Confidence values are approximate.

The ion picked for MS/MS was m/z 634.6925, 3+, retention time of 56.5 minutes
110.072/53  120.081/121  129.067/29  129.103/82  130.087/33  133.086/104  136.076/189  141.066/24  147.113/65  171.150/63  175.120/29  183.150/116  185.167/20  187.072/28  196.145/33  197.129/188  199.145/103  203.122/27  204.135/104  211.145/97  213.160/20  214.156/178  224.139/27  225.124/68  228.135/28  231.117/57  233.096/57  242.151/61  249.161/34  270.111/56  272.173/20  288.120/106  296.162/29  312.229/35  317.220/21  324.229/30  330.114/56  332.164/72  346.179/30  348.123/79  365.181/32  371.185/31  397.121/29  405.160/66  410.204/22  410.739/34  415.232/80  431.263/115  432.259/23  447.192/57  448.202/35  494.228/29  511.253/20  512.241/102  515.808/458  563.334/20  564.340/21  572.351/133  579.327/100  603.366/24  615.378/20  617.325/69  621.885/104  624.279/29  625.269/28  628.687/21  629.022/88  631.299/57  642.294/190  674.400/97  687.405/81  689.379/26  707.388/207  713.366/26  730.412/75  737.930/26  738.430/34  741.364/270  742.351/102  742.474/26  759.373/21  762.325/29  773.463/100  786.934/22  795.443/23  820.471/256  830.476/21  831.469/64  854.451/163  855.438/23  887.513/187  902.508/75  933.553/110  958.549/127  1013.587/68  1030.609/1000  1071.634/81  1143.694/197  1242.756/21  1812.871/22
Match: QLADTMVLPIIQFREK
Estimated confidence: 0.99
Modified residues: none; Molecular formula: C86H144N22O24S; Calculated mass: 1901.0445 Da; Mass error: +5.9 ppm; Order not fixed by the main ion series: Q1-L2, R14-E15
Fragment ions: 120.08 F immonium; 129.10 y(1)-H2O; 130.09 y(1)-NH3; 147.11 y(1); 183.15 int. LP-CO; 185.17 int. VL-CO; 187.07 int. AD; 203.12 int. MV-CO; 211.15 int. LP; 213.16 int. VL; 214.16 a(2); 224.14 b(2)-H2O; 225.12 b(2)-NH3; 231.12 int. MV; 233.10 int. TM; 242.15 b(2); 270.11 int. ADT-H2O; 288.12 int. ADT; 296.16 b(3)-NH3; 324.23 int. LPI; 330.11 int. DTM-H2O; 332.16 int. TMV; 348.12 int. DTM; 410.20 b(4)-H2O; 410.74 y(6)(2+); 415.23 y(3)-NH3; 432.26 y(3); 447.19 int. DTMV; 511.25 b(5)-H2O; 512.24 b(5)-NH3; 515.81 y(8)(2+); 572.35 y(9)(2+); 579.33 y(4); 621.89 y(10)(2+); 628.69 prec-H2O(3+); 629.02 prec-NH3(3+); 642.29 b(6)-H2O; 687.41 y(11)(2+); 689.38 y(5)-H2O; 707.39 y(5); 737.93 y(12)(2+); 738.43 y(12)(2+) iso1; 741.36 b(7)-H2O; 742.35 b(7)-NH3; 759.37 b(7); 786.93 y(13)-NH3(2+); 795.44 y(13)(2+); 820.47 y(6); 854.45 b(8)-H2O; 855.44 b(8)-NH3; 933.55 y(7); 1013.59 y(8)-NH3; 1030.61 y(8); 1143.69 y(9); 1242.76 y(10)

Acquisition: Source species: Homo sapiens. Protease: trypsin. Acquired with HCD fragmentation.